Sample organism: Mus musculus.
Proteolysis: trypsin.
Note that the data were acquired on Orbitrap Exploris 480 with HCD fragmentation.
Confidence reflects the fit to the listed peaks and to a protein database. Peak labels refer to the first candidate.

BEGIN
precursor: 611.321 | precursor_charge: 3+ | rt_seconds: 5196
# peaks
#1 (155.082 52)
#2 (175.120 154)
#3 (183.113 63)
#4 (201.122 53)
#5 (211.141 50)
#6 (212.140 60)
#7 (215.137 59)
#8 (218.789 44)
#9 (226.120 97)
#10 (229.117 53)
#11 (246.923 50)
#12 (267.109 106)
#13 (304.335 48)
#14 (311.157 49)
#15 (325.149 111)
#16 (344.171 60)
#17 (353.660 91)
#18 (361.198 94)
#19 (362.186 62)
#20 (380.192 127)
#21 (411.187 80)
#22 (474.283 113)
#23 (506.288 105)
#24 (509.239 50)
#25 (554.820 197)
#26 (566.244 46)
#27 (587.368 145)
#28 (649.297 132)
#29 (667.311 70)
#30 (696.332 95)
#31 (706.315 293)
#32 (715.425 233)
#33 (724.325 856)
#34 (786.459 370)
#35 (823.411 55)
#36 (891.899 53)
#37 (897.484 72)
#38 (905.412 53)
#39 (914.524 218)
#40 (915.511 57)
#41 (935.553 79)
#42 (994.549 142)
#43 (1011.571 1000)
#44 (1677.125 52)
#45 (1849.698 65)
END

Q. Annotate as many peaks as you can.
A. 175.120 y1 +R, 361.198 y2 +W, 474.283 y3 +L, 587.368 y4 +L, 715.425 y5 +Q, 786.459 y6 +A, 914.524 y7 +Q, 1011.571 y8 +P, 506.288 y8^2+, 554.820 y9^2+ +P, 267.109 b2 +HE, 380.192 b3 +I, 509.239 b4 +E, 667.311 b6 +GT, 724.325 b7 +G, 411.187 b8^2+ +P, 344.171 y2-NH3, 897.484 y7-NH3, 994.549 y8-NH3, 362.186 b3-H2O, 649.297 b6-H2O, 325.149 b6-H2O^2+, 706.315 b7-H2O, 353.660 b7-H2O^2+, 696.332 a7, 155.082 int GP, 226.120 int PQ

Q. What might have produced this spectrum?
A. HEIEGTGPPQAQLLWR (confidence 0.99)

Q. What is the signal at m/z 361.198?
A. The signal at m/z 361.198 is annotated y2: the last 2 residues (WR), charge 1+.

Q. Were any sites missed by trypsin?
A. Zero missed sites.

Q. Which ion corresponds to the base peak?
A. Ion: y8. m/z: 1011.571. Corresponds to the last 8 residues (PQAQLLWR), charge 1+.

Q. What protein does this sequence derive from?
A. Protein Niban 2 (Niban2, Q8R1F1), residues 46 to 61.